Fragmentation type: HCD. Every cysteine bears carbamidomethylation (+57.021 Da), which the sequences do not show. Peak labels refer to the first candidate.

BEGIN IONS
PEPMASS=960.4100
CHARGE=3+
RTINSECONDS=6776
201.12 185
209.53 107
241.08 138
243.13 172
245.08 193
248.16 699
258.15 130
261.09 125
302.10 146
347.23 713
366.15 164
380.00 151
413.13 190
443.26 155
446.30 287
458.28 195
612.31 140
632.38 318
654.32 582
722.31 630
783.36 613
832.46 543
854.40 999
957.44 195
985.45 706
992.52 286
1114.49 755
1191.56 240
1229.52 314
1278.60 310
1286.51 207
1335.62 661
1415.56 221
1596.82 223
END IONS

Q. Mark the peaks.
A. 248.16 = y_2; 347.23 = y_3; 446.30 = y_4; 632.38 = y_5; 832.46 = y_7; 1191.56 = y_10; 1278.60 = y_11; 1335.62 = y_12; 654.32 = b_6; 783.36 = b_7; 854.40 = b_8; 985.45 = b_9; 1114.49 = b_10; 1229.52 = b_11; 1415.56 = b_13; 201.12 = a_2; 245.08 = int(DE); 261.09 = int(ME); 302.10 = int(EDG)

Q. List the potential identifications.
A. VERGPDEAMEDGEEGSDDEAEWVVTK
Match confidence: secure
Lower-ranked matches: nothing close

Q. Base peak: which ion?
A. It is b_8 at m/z 854.40: the first 8 residues (VERGPDEA), charge 1+.

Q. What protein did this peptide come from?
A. EH domain-containing protein 2 (EHD2, Q9NZN4), residues 423 to 448.